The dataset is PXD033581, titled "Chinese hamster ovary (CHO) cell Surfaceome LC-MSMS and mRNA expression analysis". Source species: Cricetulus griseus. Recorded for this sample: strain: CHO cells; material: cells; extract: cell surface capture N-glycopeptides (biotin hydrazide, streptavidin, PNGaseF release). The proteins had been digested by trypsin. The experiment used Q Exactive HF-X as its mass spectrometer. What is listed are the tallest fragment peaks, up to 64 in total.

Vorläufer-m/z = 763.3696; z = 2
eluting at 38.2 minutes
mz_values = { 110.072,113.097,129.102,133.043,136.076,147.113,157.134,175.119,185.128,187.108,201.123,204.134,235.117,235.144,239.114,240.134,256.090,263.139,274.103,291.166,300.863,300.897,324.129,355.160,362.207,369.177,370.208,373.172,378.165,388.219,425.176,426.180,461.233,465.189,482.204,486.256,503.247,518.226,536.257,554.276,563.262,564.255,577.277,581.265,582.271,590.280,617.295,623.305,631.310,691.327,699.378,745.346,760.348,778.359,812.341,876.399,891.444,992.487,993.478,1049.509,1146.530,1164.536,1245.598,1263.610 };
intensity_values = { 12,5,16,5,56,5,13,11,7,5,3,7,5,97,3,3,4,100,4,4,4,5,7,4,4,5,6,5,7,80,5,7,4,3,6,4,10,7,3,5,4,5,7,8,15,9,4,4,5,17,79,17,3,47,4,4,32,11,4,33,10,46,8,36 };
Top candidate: VYVN[Deamidated]GTLSTSDPSGK
Posterior probability: 0.99
Modifications: deamidation on N4
Elemental formula: C65H104N16O26
Calculated mass: 1524.7308 Da
Precursor mass error: -4.0 ppm
Matched intensity: 70%
Order not shown by the fragments: V1-Y2
Identified fragments:
  129.102 y1-H2O
  136.076 imm Y
  147.113 y1
  187.108 y2-NH3
  201.123 internal-LS
  204.134 y2
  235.144 a2
  263.139 b2
  274.103 internal-N[Deamidated]GT
  291.166 y3
  362.207 b3
  370.208 y4-H2O
  373.172 internal-VN[Deamidated]GT
  378.165 internal-YVN[Deamidated]
  388.219 y4
  503.247 y5
  590.280 y6
  617.295 b6-H2O
  623.305 y13-H2O^2+
  691.327 y7
  760.348 y8-H2O
  778.359 y8
  891.444 y9
  992.487 y10
  1049.509 y11
  1146.530 y12-H2O
  1164.536 y12
  1245.598 y13-H2O
  1263.610 y13